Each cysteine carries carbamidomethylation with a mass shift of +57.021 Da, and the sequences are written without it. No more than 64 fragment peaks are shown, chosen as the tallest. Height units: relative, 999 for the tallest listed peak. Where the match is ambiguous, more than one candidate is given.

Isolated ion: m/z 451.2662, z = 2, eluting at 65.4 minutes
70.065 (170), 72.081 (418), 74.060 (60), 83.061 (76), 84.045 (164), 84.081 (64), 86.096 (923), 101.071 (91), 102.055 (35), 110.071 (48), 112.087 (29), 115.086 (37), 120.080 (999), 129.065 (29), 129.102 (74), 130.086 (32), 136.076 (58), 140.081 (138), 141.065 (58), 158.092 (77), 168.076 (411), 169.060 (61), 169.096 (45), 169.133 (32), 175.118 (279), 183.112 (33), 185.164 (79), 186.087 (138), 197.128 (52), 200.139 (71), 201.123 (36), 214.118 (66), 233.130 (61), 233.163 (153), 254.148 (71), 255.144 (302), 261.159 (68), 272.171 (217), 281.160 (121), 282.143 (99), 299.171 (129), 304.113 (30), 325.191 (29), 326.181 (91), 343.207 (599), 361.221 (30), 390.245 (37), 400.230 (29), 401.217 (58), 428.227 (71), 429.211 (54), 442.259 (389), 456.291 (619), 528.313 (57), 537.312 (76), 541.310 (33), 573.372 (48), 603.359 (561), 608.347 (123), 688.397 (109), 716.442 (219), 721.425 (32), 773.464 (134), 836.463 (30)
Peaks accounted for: 175.118 (y1+) | 272.171 (y2+) | 343.207 (y3+) | 456.291 (y4+) | 603.359 (y5+) | 716.442 (y6+) | 773.464 (y7+) | 186.087 (b2+) | 299.171 (b3+) | 255.144 (y2-NH3+) | 326.181 (y3-NH3+) | 168.076 (b2-H2O+) | 169.060 (b2-NH3+) | 281.160 (b3-H2O+) | 282.143 (b3-NH3+) | 428.227 (b4-H2O+) | 429.211 (b4-NH3+) | 541.310 (b5-H2O+) | 101.071 (a1+) | 158.092 (a2+) | 442.259 (p-H2O++) | 169.096 (int AP) | 233.163 (int LF-CO) | 261.159 (int LF) | 70.065 (immonium P) | 84.045 (immonium Q-NH3) | 86.096 (immonium L/I) | 112.087 (immonium R-NH3) | 120.080 (immonium F)
First choice: QGLFIAPR (0.99)
Mods: none
Mass error: -0.3 ppm
Share of listed intensity explained: 76%
Backbone bonds with an ion: 7 of 7
Source protein: Delta-1-pyrroline-5-carboxylate synthase (MEDL_37784, A0A8S3T1Z1)
Species: Mytilus edulis
Neutral mass: 900.518 Da

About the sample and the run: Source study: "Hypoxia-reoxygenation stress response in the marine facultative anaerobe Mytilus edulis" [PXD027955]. The material is from Mytilus edulis. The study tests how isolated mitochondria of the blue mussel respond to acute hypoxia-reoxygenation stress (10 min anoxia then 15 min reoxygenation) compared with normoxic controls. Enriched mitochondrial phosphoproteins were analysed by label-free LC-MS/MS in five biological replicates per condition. The sample: material: digestive gland mitochondria; extract: phosphoprotein enrichment; treatment: normoxic control. The sample was digested using trypsin. Instrument for these spectra: Q Exactive.